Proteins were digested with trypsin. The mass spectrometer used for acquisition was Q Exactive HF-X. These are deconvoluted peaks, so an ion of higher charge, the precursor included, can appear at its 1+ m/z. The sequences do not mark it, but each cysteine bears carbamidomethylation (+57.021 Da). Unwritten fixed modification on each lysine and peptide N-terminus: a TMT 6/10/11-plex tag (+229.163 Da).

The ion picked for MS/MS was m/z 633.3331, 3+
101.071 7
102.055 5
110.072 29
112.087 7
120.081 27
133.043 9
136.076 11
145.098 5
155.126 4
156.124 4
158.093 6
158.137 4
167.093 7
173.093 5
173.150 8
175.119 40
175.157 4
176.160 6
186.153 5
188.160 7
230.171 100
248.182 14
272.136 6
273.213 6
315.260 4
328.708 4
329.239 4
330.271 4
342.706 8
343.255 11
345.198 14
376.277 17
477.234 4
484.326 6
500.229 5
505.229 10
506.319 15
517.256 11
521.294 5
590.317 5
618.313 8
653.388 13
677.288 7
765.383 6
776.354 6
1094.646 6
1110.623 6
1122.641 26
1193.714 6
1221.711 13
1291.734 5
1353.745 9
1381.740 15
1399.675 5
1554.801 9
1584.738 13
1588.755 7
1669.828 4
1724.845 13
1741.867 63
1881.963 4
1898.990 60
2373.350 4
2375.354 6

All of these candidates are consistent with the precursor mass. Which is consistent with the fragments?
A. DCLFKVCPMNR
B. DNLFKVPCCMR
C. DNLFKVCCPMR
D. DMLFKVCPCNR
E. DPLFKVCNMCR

Option A, DCLFKVCPMNR. Matched b and y ions per candidate: 11 for A, 2 for B, 2 for C, 2 for D and 2 for E.

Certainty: confident, 99%
Marked peaks:
cleaved tag	230.171
y1+	175.119
F immonium	120.081
b5+	1122.641
b7+	1381.740
b1+	345.198
b6+	1221.711
y4+	517.256
b2+	505.229
a7+	1353.745
C(cam) immonium	133.043
b3+	618.313
R-NH3 immonium	112.087
y5+	677.288
y6+	776.354
b4+	765.383
a5+	1094.646
y1-NH3+	158.093
y2-NH3+	272.136
a6+	1193.714
y4-NH3+	500.229
a3+	590.317
a2+	477.234